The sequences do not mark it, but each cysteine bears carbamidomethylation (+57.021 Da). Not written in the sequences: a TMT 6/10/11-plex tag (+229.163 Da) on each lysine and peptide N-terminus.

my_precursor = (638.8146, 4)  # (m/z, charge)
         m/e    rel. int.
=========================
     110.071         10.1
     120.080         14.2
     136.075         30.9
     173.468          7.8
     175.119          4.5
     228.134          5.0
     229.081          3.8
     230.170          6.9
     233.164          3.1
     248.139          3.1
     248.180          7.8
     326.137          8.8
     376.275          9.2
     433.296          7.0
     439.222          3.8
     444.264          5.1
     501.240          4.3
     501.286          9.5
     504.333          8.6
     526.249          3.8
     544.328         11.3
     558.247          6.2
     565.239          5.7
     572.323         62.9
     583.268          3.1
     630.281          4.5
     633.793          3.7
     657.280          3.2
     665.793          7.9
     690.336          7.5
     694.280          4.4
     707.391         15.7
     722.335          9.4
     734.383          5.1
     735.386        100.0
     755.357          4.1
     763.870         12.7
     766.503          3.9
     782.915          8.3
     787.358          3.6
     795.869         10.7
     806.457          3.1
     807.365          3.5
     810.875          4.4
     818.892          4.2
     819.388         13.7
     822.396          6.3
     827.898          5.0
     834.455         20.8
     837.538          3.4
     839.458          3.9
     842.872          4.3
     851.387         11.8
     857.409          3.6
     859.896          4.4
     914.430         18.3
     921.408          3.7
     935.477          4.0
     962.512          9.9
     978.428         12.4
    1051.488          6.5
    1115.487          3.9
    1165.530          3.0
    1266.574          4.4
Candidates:
- VDGAYVQFLTNHGNLEENM(+15.99)R | firm
Chemical formula: C107[13C]4H171N30[15N]O36S
Explained intensity: 78%
Bonds covered: 15 of 19
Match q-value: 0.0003
Measured neutral mass: 2551.229 Da
Assignments: 110.071 is imm. H, 120.080 is imm. F, 136.075 is imm. Y, 175.119 is y1+, 228.134 is int. VQ, 230.170 is cleaved tag, 444.264 is b2+, 501.240 is y4-CH4SO+, 501.286 is b3+, 526.249 is y9-CH4SO++, 544.328 is a4+, 558.247 is y9++, 565.239 is y4+, 572.323 is b4+, 630.281 is y5-CH4SO+, 633.793 is y11-CH4SO++, 657.280 is y11-NH3++, 665.793 is y11++, 690.336 is y12-CH4SO++, 694.280 is y5+, 707.391 is a5+, 722.335 is y12++, 735.386 is b5+, 763.870 is y13-CH4SO++, 787.358 is y13-NH3++, 795.869 is y13++, 806.457 is a6+, 807.365 is y6+, 827.898 is y14-CH4SO++, 834.455 is b6+, 851.387 is y14-NH3++, 857.409 is y7-CH4SO+, 859.896 is y14++, 914.430 is y8-CH4SO+, 921.408 is y7+, 962.512 is b7+, 978.428 is y8+, 1051.488 is y9-CH4SO+, 1115.487 is y9+, 1165.530 is y10-CH4SO+, 1266.574 is y11-CH4SO+

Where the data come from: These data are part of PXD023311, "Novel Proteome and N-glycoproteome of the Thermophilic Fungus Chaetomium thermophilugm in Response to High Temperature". Material from Thermochaetoides thermophila was analysed. Conditions of this sample: strain: CGMCC 3.17990; material: mycelium; medium: CCM medium; time: 3 days growth; temperature: 30, 50 and 55 °C mixed in one TMT set; fraction: 1. Protein cleavage by trypsin. These are HCD spectra acquired on Q Exactive Plus.